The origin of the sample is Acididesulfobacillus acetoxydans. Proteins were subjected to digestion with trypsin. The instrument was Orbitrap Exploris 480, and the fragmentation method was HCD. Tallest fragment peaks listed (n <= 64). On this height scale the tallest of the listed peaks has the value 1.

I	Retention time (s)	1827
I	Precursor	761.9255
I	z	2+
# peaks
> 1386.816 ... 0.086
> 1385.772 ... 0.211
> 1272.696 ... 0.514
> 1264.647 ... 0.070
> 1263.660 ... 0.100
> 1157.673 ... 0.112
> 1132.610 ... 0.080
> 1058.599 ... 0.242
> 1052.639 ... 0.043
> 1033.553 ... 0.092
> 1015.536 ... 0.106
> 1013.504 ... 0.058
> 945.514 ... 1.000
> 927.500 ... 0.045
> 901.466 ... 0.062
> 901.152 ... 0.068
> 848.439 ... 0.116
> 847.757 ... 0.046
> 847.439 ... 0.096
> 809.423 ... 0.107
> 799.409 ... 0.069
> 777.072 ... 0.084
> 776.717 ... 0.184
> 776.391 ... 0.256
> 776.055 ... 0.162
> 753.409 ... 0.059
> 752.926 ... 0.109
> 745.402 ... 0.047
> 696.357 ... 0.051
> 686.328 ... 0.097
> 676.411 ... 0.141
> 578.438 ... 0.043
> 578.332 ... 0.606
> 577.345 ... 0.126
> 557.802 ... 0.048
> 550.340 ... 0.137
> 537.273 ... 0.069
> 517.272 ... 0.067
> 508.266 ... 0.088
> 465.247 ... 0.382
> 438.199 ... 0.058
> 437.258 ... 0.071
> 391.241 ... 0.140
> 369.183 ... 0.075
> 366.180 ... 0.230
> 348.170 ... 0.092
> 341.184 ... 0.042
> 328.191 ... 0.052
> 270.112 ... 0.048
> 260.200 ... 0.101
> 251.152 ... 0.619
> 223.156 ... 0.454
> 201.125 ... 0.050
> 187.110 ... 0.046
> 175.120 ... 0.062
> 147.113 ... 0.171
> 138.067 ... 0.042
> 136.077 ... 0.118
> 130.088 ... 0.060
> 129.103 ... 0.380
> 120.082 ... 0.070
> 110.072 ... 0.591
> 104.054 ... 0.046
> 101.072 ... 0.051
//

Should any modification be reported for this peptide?
No modifications to list.

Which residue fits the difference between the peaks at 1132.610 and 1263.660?
The match is methionine (M): gap 131.050, residue mass 131.040.

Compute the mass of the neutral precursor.
Neutral mass: 1521.836 Da; formula: (m/z − 1.00728) × 2.

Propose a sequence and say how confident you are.
HLDVLPGDVSVMLK - 99%

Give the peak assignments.
147.113 is y1+, 260.200 is y2+, 391.241 is y3+, 577.345 is y5+, 676.411 is y6+, 945.514 is y9+, 1058.599 is y10+, 1157.673 is y11+, 1272.696 is y12+, 1385.772 is y13+, 251.152 is b2+, 366.180 is b3+, 465.247 is b4+, 578.332 is b5+, 847.439 is b8+, 1033.553 is b10+, 517.272 is b10++, 1132.610 is b11+, 1263.660 is b12+, 129.103 is y1-H2O+, 130.088 is y1-NH3+, 927.500 is y9-H2O+, 348.170 is b3-H2O+, 1015.536 is b10-H2O+, 508.266 is b10-H2O++, 557.802 is b11-H2O++, 223.156 is a2+, 550.340 is a5+, 752.926 is p-H2O++, 753.409 is p-NH3++, 187.110 is internal VS, 270.112 is internal PGD, 328.191 is internal LDV, 369.183 is internal PGDV, 104.054 is imm(M), 110.072 is imm(H)

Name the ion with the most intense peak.
The signal at m/z 945.514 is annotated y9+: the last 9 residues (PGDVSVMLK), charge 1+.

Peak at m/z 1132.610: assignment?
The peak at m/z 1132.610 comes from b11+, that is, the first 11 residues (HLDVLPGDVSV), charge 1+.